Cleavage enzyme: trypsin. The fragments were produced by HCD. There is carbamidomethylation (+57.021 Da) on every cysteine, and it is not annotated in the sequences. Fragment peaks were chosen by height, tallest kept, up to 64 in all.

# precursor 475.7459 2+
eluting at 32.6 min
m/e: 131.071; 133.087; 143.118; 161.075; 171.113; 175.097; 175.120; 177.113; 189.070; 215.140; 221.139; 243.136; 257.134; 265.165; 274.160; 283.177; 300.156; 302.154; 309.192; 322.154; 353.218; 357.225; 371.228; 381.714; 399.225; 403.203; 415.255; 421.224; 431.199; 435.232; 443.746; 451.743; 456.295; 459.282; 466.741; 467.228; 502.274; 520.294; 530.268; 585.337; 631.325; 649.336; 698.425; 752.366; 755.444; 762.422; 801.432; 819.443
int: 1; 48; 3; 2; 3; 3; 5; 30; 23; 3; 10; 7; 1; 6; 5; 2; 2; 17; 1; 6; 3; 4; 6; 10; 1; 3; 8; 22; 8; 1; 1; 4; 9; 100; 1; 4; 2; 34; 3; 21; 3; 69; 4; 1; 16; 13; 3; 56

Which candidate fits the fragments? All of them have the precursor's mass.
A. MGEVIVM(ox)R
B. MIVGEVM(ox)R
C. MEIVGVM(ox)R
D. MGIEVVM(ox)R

Candidate D. How many b and y ions match? 8 for A, 5 for B, 5 for C and 12 for D.

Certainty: very strong, 99%
Fragment matches: 143.118: int GI-28, 161.075: a2, 171.113: int GI, 175.120: y1, 189.070: b2, 215.140: int IE-28, 243.136: int IE, 274.160: a3, 300.156: int GIE, 302.154: b3, 322.154: y2, 357.225: y3-64, 381.714: y6^2+, 399.225: int GIEV, 403.203: a4, 421.224: y3, 431.199: b4, 443.746: precursor-64^2+, 456.295: y4-64, 466.741: precursor-18^2+, 467.228: precursor-17^2+, 502.274: a5, 520.294: y4, 530.268: b5, 585.337: y5-64, 631.325: y5-18, 649.336: y5, 698.425: y6-64, 755.444: y7-64, 762.422: y6, 801.432: y7-18, 819.443: y7